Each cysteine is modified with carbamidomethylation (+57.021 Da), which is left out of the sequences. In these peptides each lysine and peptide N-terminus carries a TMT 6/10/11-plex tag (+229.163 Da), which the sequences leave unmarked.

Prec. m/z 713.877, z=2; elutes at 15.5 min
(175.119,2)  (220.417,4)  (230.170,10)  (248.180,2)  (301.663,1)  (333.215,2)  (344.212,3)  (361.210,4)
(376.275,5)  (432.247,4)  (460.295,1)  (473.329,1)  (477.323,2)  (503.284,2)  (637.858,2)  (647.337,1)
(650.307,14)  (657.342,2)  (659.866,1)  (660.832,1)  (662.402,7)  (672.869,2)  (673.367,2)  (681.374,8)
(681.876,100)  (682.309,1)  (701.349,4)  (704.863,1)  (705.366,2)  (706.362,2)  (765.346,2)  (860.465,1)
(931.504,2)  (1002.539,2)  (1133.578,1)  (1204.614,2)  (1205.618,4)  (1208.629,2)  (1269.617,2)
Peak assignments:
ion	m/z
tag ion	230.170
a1	333.215
b1	361.210
y1	376.275
b2	432.247
y2-NH3	460.295
y2	477.323
b3	503.284
y4	662.402
parent-CH4SO++	681.876
b5-CH4SO	701.349
parent-H2O++	704.863
parent-NH3++	705.366
b5	765.346
y6-CH4SO	860.465
y7-CH4SO	931.504
y8-CH4SO	1002.539
Peptide call: MAAM[+15.9949]DNATK (0.99)
Chemical formula: C53[13C]8H105N13[15N]2O19S2
Theoretical neutral mass: 1425.7362 Da
Explained intensity: 71%
Backbone bonds with an ion: 6 of 8
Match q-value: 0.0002
Protein match: ATP synthase gamma chain (atpG, A0A6P1ZK43)
Location: 250-258
Organism: Oceanidesulfovibrio marinus
Precursor neutral mass: 1425.739 Da
Residues whose order the peaks leave open: M4-D5, N6-A7

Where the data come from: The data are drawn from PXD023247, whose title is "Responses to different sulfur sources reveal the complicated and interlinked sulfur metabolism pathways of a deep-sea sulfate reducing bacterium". The sample was sourced from Oceanidesulfovibrio marinus. Conditions of this sample: run type: fraction series; strain: CS1; material: cells. Protease for the digest: trypsin. Note that the data were acquired on Q Exactive Plus with HCD fragmentation.